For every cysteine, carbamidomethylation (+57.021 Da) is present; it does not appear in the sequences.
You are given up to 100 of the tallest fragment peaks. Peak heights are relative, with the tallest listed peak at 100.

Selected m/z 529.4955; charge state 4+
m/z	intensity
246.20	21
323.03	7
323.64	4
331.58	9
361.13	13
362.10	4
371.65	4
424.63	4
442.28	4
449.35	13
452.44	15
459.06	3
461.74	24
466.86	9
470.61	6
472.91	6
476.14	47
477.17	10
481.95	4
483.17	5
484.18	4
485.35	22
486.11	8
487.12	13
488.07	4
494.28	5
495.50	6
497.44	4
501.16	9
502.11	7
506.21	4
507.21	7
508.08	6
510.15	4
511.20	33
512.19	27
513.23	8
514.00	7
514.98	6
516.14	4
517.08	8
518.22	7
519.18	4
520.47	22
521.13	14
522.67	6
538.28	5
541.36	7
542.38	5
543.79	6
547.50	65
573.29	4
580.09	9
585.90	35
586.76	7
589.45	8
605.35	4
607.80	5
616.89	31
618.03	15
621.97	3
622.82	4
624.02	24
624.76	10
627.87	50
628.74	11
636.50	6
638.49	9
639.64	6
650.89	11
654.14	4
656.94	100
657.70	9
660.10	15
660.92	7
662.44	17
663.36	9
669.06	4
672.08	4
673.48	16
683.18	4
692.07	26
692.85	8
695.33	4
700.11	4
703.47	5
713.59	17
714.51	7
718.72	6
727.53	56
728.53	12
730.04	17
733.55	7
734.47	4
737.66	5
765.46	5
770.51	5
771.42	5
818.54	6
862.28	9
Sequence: none found
Neutral mass: 2113.953 Da

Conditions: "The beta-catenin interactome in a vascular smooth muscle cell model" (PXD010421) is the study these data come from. The sample is from Rattus norvegicus. Digest: trypsin. Instrument: LTQ Orbitrap Elite (fragmentation by CID). Low-resolution MS/MS; allow 0.5 m/z on fragment masses.